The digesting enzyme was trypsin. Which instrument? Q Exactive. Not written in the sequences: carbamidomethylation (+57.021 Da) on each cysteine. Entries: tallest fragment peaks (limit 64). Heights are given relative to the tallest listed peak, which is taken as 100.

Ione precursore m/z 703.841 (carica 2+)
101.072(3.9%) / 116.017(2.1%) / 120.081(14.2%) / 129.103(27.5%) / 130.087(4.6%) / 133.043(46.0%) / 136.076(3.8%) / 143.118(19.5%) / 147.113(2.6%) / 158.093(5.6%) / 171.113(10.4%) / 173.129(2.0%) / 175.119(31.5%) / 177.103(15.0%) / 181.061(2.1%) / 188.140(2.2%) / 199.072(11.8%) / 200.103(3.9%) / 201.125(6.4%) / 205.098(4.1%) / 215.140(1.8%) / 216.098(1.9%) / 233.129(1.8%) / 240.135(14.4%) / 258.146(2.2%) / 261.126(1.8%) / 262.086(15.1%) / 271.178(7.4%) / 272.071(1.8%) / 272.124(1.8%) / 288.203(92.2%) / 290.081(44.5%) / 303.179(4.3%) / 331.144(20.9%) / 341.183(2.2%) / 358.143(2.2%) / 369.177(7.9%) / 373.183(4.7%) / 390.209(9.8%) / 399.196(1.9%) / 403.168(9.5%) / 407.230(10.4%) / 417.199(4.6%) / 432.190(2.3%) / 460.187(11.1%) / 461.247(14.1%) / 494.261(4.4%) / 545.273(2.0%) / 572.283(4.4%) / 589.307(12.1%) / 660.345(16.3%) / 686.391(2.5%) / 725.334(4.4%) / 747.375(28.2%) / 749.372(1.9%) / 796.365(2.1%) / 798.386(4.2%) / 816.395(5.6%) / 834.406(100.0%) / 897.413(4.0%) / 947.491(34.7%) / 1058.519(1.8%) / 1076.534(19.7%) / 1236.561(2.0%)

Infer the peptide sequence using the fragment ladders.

The precursor ion (m/z 703.841, charge 2+) has a neutral mass of 1405.667 Da.

y ladder, starting at 19.018 for water plus a proton, read from the C-terminus:
y1 175.119: +156.101 = R
y2 303.179: +128.060 = Q
y3 390.209: +87.030 = S
y4 461.247: +71.038 = A
y5 589.307: +128.060 = Q
y6 660.345: +71.038 = A
y7 747.375: +87.030 = S
y8 834.406: +87.031 = S
y9 947.491: +113.085 = L/I
y10 1076.534: +129.043 = E
y11 1236.561: +160.027 = C(+57.02)
Going from the last y ion to the whole peptide (MH+): 170.11 = maybe A + V, or G + L/I; order not shown

b ladder (N-terminus first), start = proton (1.007):
b2 171.113: +170.106 = maybe A + V, or G + L/I; order not shown
b3 331.144: +160.031 = C(+57.02)
b4 460.187: +129.043 = E

These steps get as far as <170.106>CELSSAQASQR, leaving the gaps open. L = Leu or Ile.

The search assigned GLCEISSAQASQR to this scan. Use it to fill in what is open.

170.106 Da is GL, whose residues add up to 170.106.
The peptide's calculated mass is 1405.662 Da.

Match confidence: 99%
Fragment ions: 175.119 [y1]; 303.179 [y2]; 390.209 [y3]; 461.247 [y4]; 589.307 [y5]; 660.345 [y6]; 747.375 [y7]; 834.406 [y8]; 947.491 [y9]; 1076.534 [y10]; 1236.561 [y11]; 171.113 [b2]; 331.144 [b3]; 460.187 [b4]; 158.093 [y1-NH3]; 373.183 [y3-NH3]; 572.283 [y5-NH3]; 816.395 [y8-H2O]; 1058.519 [y10-H2O]; 143.118 [a2]; 432.190 [a4]; 173.129 [int IS-CO]; 200.103 [int AQ]; 201.125 [int IS]; 216.098 [int SQ]; 262.086 [int CE-CO]; 272.071 [int CE-H2O]; 290.081 [int CE]; 403.168 [int LCE]; 417.199 [int EISS]; 101.072 [imm Q]; 133.043 [imm C(cam)]